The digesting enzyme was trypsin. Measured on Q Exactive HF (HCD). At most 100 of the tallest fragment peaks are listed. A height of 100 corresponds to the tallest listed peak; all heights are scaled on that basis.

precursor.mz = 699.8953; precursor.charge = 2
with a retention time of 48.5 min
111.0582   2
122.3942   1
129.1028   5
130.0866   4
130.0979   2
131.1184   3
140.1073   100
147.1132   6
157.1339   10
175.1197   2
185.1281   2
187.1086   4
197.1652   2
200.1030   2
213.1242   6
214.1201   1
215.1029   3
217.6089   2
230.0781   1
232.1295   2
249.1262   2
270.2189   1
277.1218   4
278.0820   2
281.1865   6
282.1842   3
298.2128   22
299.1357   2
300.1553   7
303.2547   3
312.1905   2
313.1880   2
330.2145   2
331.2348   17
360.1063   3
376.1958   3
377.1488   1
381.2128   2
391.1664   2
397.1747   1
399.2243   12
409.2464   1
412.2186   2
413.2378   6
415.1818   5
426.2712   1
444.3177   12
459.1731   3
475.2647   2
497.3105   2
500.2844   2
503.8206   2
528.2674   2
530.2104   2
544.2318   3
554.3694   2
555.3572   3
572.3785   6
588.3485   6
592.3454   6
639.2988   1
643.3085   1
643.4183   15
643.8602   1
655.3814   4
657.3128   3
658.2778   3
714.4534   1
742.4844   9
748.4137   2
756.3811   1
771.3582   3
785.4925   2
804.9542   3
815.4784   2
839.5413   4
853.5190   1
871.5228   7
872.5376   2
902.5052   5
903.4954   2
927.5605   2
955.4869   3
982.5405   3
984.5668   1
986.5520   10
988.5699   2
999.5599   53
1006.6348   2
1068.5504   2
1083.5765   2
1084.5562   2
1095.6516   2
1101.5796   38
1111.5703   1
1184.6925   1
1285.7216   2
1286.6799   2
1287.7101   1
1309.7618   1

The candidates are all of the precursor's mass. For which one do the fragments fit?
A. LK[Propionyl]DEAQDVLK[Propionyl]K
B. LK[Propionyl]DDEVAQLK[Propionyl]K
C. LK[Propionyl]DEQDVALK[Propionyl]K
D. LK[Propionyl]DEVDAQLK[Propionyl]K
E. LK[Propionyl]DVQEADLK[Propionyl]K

The answer is LK[Propionyl]DDEVAQLK[Propionyl]K, option B. Matched b and y ions by option: 10 for A, 17 for B, 10 for C, 13 for D and 10 for E.

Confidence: 90%
Annotated peaks:
  1101.5796 y9
  298.2128 b2
  331.2348 y2
  643.4183 y5
  444.3177 y3
  986.5520 y8
  742.4844 y6
  871.5228 y7
  300.1553 internal-EVA
  281.1865 b2-17
  413.2378 b3
  572.3785 y4
  147.1132 y1
  129.1028 y1-18
  415.1818 internal-K[Propionyl]DD
  130.0866 y1-17
  955.4869 b8
  555.3572 y4-17
  459.1731 internal-DDEV
  360.1063 internal-DDE
  657.3128 b5
  1285.7216 y10
  554.3694 y4-18
  528.2674 b4
  1084.5562 y9-17
  497.3105 internal-AQLK[Propionyl]
  313.1880 internal-AQL
  1068.5504 b9
  1083.5765 y9-18
  756.3811 b6
  270.2189 a2
  853.5190 y7-18
  426.2712 internal-QLK[Propionyl]
  639.2988 b5-18